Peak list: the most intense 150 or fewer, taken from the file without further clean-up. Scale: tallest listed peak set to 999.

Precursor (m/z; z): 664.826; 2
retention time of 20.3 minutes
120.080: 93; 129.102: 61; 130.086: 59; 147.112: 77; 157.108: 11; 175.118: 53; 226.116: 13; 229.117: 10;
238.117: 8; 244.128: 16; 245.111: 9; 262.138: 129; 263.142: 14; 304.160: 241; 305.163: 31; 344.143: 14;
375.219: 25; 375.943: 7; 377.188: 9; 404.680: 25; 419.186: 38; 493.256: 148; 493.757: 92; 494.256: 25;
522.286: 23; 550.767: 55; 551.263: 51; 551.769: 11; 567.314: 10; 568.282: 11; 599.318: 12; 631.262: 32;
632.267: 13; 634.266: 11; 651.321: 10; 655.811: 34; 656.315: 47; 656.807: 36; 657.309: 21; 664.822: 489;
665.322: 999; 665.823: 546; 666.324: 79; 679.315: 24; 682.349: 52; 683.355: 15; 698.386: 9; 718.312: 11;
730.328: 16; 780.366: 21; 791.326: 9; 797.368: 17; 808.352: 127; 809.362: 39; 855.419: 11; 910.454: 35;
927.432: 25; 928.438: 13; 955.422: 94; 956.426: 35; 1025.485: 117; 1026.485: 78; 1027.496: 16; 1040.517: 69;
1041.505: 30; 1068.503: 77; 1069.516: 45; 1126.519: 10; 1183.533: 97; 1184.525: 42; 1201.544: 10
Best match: IDDVRVPDDER
Confidence in the match: 0.99
Modifications: none
Chemical formula: C54H89N17O22
Theoretical neutral mass: 1327.6368 Da
Bonds covered: 7 of 10
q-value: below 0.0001
Protein match: T-complex protein 1 subunit epsilon (cct-5, P47209)
Order taken from the database: I1-D2, V4-R5, P7-D8
Labelled peaks:
mz,ion
664.82,p^2
304.16,y2
493.26,y8^2
1025.49,b9
493.76,y8^2 iso1
1026.49,b9 iso1
550.77,y9^2
175.12,y1
551.26,y9^2 iso1
656.32,p-NH3^2
419.19,y3
910.45,b8
655.81,p-H2O^2
631.26,y5
305.16,y2 iso1
494.26,y8^2 iso2
730.33,y6
1027.50,b9 iso2
344.14,b3
632.27,y5 iso1
599.32,b5
551.77,y9^2 iso2
157.11,y1-H2O
229.12,b2
698.39,b6

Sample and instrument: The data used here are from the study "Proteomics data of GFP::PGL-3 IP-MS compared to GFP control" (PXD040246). In terms of species, the sample is from Caenorhabditis elegans. Cleaved with trypsin. Which instrument and fragmentation? Orbitrap Exploris 480 and HCD.